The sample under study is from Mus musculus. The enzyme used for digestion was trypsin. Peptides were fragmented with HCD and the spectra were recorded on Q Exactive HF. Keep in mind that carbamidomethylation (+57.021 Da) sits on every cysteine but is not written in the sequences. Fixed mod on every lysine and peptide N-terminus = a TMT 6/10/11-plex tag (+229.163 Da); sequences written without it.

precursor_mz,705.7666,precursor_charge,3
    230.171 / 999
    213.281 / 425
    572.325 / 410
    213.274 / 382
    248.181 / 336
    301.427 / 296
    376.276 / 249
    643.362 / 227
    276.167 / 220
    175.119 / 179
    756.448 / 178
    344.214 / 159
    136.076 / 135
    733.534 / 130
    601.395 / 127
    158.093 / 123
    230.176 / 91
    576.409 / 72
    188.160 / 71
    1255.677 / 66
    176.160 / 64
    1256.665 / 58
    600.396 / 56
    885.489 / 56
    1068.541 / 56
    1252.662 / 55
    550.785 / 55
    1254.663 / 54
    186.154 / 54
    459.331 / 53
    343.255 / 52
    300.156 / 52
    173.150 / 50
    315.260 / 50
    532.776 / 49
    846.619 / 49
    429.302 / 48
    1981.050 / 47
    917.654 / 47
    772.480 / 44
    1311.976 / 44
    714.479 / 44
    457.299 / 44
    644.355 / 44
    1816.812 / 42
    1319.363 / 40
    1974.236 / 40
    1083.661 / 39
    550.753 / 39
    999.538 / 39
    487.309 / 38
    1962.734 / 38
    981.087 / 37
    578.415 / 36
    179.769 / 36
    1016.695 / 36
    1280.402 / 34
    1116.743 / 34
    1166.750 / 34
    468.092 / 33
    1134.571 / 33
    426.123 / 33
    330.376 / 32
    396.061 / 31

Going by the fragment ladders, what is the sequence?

Precursor (3+) at m/z 705.7666: neutral mass 2114.278 Da.

y ions: C-terminus first, starting mass water plus a proton (19.018):
y1 376.276: +357.258 = K(+229.16)
y2 733.534: +357.258 = K(+229.16)
y3 846.619: +113.085 = L/I
y4 917.654: +71.035 = A
y6 1116.743: +199.089 = tentatively A + Q, order unknown
From the final y ion to the whole peptide (MH+): 998.54 = a gap of unknown composition

b series from the N-terminal end, starting value H+ (1.007):
b1 344.214: +343.207 = N with the terminal +229.16
b2 457.299: +113.085 = L/I
b3 572.325: +115.026 = D
b4 643.362: +71.037 = A
b5 756.448: +113.086 = L/I
b6 885.489: +129.041 = E
b7 999.538: +114.049 = N

Together the steps give NLDALEN{199.089}ALKK, with each open stretch written as its mass. Leu and Ile weigh the same, so both are written L.

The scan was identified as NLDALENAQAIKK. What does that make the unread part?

- AQ: calculated 199.096, observed 199.089
The peptide's calculated mass is 2114.267 Da.

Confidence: confident
Peaks accounted for: 376.28 y1+; 733.53 y2+; 846.62 y3+; 917.65 y4+; 459.33 y4++; 1116.74 y6+; 772.48 y10++; 344.21 b1+; 457.30 b2+; 572.33 b3+; 643.36 b4+; 756.45 b5+; 885.49 b6+; 999.54 b7+; 429.30 a2+; 300.16 internal LDA; 230.17 cleaved tag